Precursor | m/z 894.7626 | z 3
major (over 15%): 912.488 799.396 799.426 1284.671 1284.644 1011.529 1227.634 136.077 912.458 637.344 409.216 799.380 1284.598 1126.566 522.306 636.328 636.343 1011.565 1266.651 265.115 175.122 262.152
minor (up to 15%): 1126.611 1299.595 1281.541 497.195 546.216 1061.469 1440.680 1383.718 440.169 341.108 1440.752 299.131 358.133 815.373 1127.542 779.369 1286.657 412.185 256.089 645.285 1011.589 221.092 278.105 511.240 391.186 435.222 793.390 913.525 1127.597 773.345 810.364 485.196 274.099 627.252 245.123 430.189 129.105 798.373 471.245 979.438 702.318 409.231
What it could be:
#1 STQNN[+0.9840]VGLYTYGVGTDVLYNIFSR 60%
#2 STQN[+0.9840]NVGLYTYGVGTDVLYNIFSR 35%
These differ only in where the modification sits.
Observed mass: 2681.266 Da
Peaks accounted for, taking the likeliest candidate:
175.122 → y1
262.152 → y2
409.216 → y3
522.306 → y4
636.343 → y5
799.396 → y6
912.488 → y7
1011.565 → y8
1126.611 → y9
1227.634 → y10
1284.671 → y11
1383.718 → y12
1440.752 → y13
1126.566 → y20^2
546.216 → b5
645.285 → b6
702.318 → b7
1299.595 → b12
245.123 → y2-17
1266.651 → y11-18
793.390 → y14-18^2
299.131 → b3-18
798.373 → b8-17
221.092 → int YG
435.222 → int GLYT
136.077 → imm Y

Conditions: Recorded for this sample: organism: Helicobacter pylori. Proteins were digested with trypsin.